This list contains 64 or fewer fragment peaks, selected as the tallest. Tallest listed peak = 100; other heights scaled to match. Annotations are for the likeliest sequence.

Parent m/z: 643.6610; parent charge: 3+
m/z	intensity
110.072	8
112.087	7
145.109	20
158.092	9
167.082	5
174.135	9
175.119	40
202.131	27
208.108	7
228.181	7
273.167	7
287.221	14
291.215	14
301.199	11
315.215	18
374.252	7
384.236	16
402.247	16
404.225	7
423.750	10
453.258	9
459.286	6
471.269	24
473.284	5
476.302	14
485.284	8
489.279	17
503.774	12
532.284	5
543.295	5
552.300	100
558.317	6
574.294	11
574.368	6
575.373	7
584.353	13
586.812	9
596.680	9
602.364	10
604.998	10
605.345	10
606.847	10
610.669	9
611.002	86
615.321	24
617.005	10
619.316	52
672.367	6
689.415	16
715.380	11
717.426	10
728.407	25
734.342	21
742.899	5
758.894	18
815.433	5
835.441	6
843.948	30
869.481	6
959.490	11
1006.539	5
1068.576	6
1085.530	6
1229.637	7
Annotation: 112.087 (Imm-R-NH3), 145.109 (whole tag), 158.092 (y1-NH3), 174.135 (a1), 175.119 (y1), 202.131 (b1), 287.221 (a2), 315.215 (b2), 374.252 (a3), 384.236 (b3-H2O), 402.247 (b3), 404.225 (y4), 471.269 (b4-H2O), 485.284 (internal PK(itraq4)D), 489.279 (b4), 503.774 (y8++), 532.284 (y5), 543.295 (y9-H2O++), 552.300 (y9++), 574.368 (a5), 584.353 (b5-H2O), 586.812 (y10-H3PO4++), 602.364 (b5), 606.847 (b10-H3PO4++), 611.002 (precursor-H3PO4+++), 615.321 (y11-H3PO4++), 619.316 (y6), 715.380 (y13-H3PO4++), 728.407 (b7-H3PO4), 734.342 (y7), 742.899 (b13-H3PO4++), 758.894 (y14-H3PO4++), 815.433 (y15-H3PO4++), 1006.539 (y8), 1229.637 (y11-H3PO4)
Matches:
1. (itraq4)-GLSSLGS(ph)PK(itraq4)DSQGTAR [99%]
Formula: C71[13C]6H134N23[15N]2O30P | Backbone bonds with an ion: 12 of 15 | Source protein: Surfeit locus protein 6 (Surf6, P70279) | Protein's organism: Mus musculus

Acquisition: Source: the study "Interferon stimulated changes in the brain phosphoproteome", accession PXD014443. organism=Mus musculus. The digest was prepared with trypsin. Tandem mass spectra were obtained on Q Exactive.